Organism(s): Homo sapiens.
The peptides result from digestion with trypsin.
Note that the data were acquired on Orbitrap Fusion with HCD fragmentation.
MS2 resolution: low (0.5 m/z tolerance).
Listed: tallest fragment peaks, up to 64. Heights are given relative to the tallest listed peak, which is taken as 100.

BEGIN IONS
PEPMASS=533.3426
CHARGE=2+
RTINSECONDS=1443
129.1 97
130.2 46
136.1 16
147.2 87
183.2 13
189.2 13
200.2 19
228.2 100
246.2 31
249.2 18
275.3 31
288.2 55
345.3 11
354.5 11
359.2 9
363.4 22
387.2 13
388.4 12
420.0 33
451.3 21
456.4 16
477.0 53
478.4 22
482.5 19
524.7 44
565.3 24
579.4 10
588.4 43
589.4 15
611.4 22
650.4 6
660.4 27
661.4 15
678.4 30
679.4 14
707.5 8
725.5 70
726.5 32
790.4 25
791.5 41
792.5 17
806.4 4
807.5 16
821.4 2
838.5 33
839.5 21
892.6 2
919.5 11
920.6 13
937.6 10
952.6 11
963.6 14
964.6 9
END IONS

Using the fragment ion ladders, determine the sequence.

Given a precursor m/z of 533.3426 and a charge of 2+, the neutral mass equals 1064.671 Da.

y series, C-terminal end first, starting from the mass of water plus a proton (19.018):
y1 147.2: +128.2 = K/Q
y2 275.3: +128.1 = K/Q
y? 588.4: +313.1 = an open gap
y? 725.5: +137.1 = H
y? 838.5: +113.0 = L/I
y? 952.6: +114.1 = N
Last y ion to whole peptide (MH+): 113.1 = L/I

b ions read from the N-terminal end; the starting point is a proton (1.007):
b2 228.2: +227.2 = maybe A + R, or K/Q + V, or L/I + N; order not shown
b4 478.4: +250.2 = maybe C + F, or C + M(+15.99), or H + L/I, or S + Y; order not shown
b5 565.3: +86.9 = S
b6 678.4: +113.1 = L/I
b7 791.5: +113.1 = L/I
b8 919.5: +128.0 = K/Q
From the last b ion to the whole peptide (MH+, less water): 128.2 = K/Q

Spectrum assigned to LNIHSIIKK (calc. 1064.671 Da). Telling L from I or K from Q takes more than these masses.

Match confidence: 99%
Assignments:
mz,ion
228.2,b2
129.1,y1-H2O
147.2,y1
725.5,y6
477.0,y8 2+
524.7,prec-H2O 2+
588.4,y5
791.5,b7
838.5,y7
420.0,y7 2+
726.5,y6 isotope
275.3,y2
678.4,b6
660.4,b6-H2O
565.3,b5
363.4,y6 2+
478.4,b4
839.5,y7 isotope
200.2,a2
792.5,b7 isotope
589.4,y5 isotope
679.4,b6 isotope
952.6,y8
919.5,b8
707.5,y6-H2O
650.4,a6